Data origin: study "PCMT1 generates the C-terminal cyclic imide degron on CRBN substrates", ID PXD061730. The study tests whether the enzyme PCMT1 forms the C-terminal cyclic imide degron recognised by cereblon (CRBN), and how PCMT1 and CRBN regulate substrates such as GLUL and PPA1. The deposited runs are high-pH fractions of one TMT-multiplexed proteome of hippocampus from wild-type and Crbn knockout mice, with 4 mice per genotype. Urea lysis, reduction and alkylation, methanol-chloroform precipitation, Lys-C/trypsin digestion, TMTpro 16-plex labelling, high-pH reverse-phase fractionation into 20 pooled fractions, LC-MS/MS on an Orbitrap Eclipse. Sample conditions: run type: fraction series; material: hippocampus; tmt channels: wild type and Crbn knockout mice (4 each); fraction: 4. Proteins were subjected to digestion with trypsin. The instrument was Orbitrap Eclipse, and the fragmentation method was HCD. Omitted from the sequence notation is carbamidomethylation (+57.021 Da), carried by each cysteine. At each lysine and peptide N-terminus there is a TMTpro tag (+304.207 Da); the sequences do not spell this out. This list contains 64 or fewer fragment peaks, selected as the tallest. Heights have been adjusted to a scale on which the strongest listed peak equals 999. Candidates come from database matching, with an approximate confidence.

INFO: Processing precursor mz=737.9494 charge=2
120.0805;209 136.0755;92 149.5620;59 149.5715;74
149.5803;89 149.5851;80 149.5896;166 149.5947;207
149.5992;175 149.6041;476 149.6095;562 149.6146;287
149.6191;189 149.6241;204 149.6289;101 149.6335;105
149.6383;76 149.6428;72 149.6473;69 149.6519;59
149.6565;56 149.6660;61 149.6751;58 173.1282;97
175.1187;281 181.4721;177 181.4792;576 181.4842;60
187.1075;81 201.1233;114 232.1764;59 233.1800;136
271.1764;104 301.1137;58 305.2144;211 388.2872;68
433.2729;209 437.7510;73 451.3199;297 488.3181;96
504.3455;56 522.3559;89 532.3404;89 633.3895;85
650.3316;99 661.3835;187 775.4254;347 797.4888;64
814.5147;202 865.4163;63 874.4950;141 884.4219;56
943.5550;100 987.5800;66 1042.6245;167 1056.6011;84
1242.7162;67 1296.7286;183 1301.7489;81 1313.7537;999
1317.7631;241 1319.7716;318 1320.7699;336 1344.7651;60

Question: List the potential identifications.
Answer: QVENVLSLLR (0.99)

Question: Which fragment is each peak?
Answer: 775.4254 -> b4 | 175.1187 -> y1 | 305.2144 -> intact tag | 433.2729 -> b1 | 814.5147 -> y7 | 661.3835 -> b3 | 1042.6245 -> y9 | 874.4950 -> b5 | 271.1764 -> y2-NH3 | 943.5550 -> y8 | 488.3181 -> y4 | 532.3404 -> b2 | 633.3895 -> a3 | 1056.6011 -> b7-H2O | 987.5800 -> b6 | 797.4888 -> y7-NH3 | 504.3455 -> a2

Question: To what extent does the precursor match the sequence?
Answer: The computed m/z is 737.9493; the error is therefore +0.2 ppm.

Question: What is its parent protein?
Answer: Adenine nucleotide translocase lysine N-methyltransferase (Antkmt, Q501J2, Mus musculus), residues 64 to 73.

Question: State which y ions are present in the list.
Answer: y1, y4, y7, y8 and y9.

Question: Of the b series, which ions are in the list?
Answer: b1, b2, b3, b4, b5 and b6.